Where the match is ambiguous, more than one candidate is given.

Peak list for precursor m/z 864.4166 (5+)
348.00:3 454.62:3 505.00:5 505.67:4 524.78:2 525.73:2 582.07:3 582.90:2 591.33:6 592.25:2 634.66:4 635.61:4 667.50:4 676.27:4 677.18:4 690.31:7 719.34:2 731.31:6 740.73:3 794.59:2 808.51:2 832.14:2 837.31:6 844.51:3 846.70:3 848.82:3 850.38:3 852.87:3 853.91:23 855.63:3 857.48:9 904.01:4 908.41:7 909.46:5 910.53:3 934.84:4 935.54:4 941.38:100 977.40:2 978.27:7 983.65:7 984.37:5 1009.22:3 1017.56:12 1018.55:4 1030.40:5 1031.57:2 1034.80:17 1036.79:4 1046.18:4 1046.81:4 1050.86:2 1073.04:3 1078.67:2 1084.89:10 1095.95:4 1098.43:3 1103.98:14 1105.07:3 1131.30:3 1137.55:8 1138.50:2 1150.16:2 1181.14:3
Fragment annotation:
  690.31 b4
  837.31 b5
  908.41 b6
  909.46 b6 isotope
  941.38 y24 3+
  1017.56 y26 3+ or b26-H2O 3+
  1084.89 y28 3+
  1103.98 y29 3+
  1137.55 y30 3+
Candidate peptides:
1) (tmt)-MSLEFATGDSTQPN(deam)GGLSHTGTPK(tmt)PPGVQMDQPC(cam)C(cam)R, 45%
2) (tmt)-MSLEFATGDSTQPNGGLSHTGTPK(tmt)PPGVQMDQPC(cam)C(cam)R as its M+1 isotope, 20%
Neutral mass: 4317.047 Da

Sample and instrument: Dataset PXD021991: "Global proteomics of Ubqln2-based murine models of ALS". Organisms in this study: Homo sapiens and Mus musculus. Sample conditions: material: hippocampus; tmt channels: Ubqln2 knockout and wild type littermates mixed; method: TMT10-plex SPS-MS3, Orbitrap Fusion; fraction: 9. Digestion of the proteins employed trypsin. Fragmentation mode: CID. Fragments were measured at unit resolution, so match them within 0.5 m/z.